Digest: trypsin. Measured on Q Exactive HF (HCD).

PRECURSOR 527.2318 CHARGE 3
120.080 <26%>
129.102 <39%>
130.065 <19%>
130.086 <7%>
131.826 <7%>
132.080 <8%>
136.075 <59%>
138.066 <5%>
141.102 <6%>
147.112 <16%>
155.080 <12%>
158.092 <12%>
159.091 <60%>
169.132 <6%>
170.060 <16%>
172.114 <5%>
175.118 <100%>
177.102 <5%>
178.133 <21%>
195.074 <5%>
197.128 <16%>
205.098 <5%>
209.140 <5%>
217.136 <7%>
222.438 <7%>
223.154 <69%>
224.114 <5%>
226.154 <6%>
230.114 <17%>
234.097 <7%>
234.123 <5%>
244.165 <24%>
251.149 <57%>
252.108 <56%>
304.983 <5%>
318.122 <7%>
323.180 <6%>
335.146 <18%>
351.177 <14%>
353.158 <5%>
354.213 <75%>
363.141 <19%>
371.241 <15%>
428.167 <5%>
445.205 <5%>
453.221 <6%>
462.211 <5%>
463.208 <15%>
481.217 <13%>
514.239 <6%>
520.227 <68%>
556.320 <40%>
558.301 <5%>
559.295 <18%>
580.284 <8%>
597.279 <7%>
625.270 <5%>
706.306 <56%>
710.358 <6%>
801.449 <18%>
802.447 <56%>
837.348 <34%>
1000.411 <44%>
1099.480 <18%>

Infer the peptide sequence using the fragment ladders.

In neutral form, the 3+ precursor at m/z 527.2318 has a mass of 1578.674 Da.

y ladder, starting at 19.018 for water plus a proton, read from the C-terminus:
y1 175.118: +156.100 = R
y2 335.146: +160.028 = C(+57.02)
y3 463.208: +128.062 = Q
y4 520.227: +57.019 = G
y5 706.306: +186.079 = W
y6 837.348: +131.042 = M
y7 1000.411: +163.063 = Y
y8 1099.480: +99.069 = V
Last y ion to whole peptide (MH+): 480.20 = a stretch of undetermined residues

The b series goes from the N-terminus, and its starting value is a proton (1.007):
b2 230.114: +229.107 = possibly Q + T
b? 481.217: +251.103 = possibly H + N
b? 580.284: +99.067 = V

Result: <229.107><251.103>VYMWGQC[Carbamidomethyl]R, incomplete where a mass is shown.

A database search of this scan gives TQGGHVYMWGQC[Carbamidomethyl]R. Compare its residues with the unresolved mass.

229.107 Da is TQ, whose residues add up to 229.106.
251.103 Da is GGH, whose residues add up to 251.102.
Total: 1578.682 Da calculated, 1578.674 Da from the precursor.

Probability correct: 99%
Labelled peaks:
136.075  Y immonium
158.092  y1-NH3
159.091  W immonium
175.118  y1
230.114  b2
252.108  y4-NH3++
318.122  y2-NH3
335.146  y2
351.177  GGHV internal
453.221  a5
463.208  y3
481.217  b5
520.227  y4
580.284  b6
706.306  y5
837.348  y6
1000.411  y7
1099.480  y8